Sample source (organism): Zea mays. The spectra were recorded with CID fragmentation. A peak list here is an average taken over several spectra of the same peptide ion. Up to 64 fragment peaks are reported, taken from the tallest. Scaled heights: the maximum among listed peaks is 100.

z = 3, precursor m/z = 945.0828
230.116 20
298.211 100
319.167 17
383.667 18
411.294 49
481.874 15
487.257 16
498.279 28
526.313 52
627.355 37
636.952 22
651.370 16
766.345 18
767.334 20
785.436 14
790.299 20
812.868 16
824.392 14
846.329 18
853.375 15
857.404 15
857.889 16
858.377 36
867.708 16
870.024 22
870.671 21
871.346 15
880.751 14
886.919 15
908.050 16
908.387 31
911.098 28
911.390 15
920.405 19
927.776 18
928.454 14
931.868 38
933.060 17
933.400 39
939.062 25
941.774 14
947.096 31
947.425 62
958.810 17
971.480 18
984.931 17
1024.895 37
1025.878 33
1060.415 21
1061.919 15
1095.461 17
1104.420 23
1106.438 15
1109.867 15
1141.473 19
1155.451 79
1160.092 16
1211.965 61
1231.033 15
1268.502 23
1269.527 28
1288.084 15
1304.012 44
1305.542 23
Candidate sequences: {"LLALDTSADATWSHC[Carbamidomethyl]APC[Carbamidomethyl]DTC[Carbamidomethyl]PAGSR": "90%"}
Monoisotopic mass: 2832.2265 Da; Matched intensity: 37%; Backbone bonds with an ion: 11 of 25; Residues the ladder does not order: D9-A10, T11-A16, P17-C21, P22-A23, G24-R26
Explained peaks:
b3: 298.211
y22²⁺: 1211.965
b5: 526.313
b4: 411.294
y24²⁺: 1304.012
y16²⁺: 931.868
b6: 627.355
y18²⁺: 1024.895
precursor-H2O³⁺: 939.062
y23²⁺: 1268.502
y19²⁺: 1060.415
y8-NH3: 846.329
b10: 971.480
y3: 319.167
y5: 487.257
b15-H2O²⁺: 812.868
b16²⁺: 857.404
b8: 785.436